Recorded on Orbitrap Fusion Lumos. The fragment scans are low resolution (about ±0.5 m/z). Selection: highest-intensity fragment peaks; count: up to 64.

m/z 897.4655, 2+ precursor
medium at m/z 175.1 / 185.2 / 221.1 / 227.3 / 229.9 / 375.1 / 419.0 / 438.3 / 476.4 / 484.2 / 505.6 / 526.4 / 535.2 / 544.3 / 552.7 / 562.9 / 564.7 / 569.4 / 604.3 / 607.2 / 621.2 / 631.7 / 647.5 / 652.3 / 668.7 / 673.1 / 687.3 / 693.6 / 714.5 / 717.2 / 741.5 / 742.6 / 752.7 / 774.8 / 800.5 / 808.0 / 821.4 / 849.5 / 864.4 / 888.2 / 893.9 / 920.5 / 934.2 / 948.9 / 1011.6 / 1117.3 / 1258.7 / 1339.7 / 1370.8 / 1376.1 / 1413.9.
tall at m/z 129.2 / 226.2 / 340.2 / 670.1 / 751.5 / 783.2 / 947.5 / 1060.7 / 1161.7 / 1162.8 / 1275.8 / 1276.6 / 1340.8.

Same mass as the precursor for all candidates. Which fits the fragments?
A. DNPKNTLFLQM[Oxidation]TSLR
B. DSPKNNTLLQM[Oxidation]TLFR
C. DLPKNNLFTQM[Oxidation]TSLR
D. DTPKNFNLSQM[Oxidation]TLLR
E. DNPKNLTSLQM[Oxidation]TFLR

A, which is DNPKNTLFLQM[Oxidation]TSLR. For the b and y ions, the match counts are 12 for A, 3 for B, 6 for C, 2 for D and 8 for E.

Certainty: firm
Peak identities: 175.1 is y1 | 375.1 is y3 | 476.4 is y4 | 751.5 is y6 | 864.4 is y7 | 1011.6 is y8 | 562.9 is y9 2+ | 1339.7 is y11 | 229.9 is b2 | 569.4 is b5 | 670.1 is b6 | 438.3 is b4-NH3 | 652.3 is b6-H2O | 783.2 is b7 or y13 2+